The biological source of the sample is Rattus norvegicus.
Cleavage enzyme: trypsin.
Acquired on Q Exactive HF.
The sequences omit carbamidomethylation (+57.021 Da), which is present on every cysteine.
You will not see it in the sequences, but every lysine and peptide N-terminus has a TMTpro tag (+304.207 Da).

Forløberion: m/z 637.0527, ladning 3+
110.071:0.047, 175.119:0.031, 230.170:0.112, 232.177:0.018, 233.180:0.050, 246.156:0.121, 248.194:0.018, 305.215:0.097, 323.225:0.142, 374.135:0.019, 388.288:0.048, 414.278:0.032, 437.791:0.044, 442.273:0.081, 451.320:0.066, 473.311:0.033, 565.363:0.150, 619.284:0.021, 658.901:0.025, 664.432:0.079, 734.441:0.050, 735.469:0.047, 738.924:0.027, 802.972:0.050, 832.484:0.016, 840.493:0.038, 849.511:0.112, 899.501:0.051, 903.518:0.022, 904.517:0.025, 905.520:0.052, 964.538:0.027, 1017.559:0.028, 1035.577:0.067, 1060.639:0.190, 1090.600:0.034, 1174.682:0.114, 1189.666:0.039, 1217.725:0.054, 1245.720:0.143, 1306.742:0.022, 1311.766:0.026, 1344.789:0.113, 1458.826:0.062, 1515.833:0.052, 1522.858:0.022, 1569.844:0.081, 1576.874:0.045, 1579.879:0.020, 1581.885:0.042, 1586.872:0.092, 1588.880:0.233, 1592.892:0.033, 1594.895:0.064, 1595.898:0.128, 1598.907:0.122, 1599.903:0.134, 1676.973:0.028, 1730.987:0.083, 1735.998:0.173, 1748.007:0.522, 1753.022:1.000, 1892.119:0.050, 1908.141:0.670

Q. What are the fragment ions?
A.
451.320  y1 +K
565.363  y2 +N
664.432  y3 +V
735.469  y4 +A
849.511  y5 +N
964.538  y6 +D
1035.577  y7 +A
734.441  y8++ +K
442.273  b1 +H
437.791  b2++ +K
473.311  b3++ +A
1060.639  b4 +D
1174.682  b5 +N
1245.720  b6 +A
1344.789  b7 +V
1458.826  b8 +N
832.484  y5-NH3
1017.559  y7-H2O
414.278  a1
1217.725  a6
110.071  imm(H)
305.215  tag ion

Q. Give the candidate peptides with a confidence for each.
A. HKADNAVNK (0.99)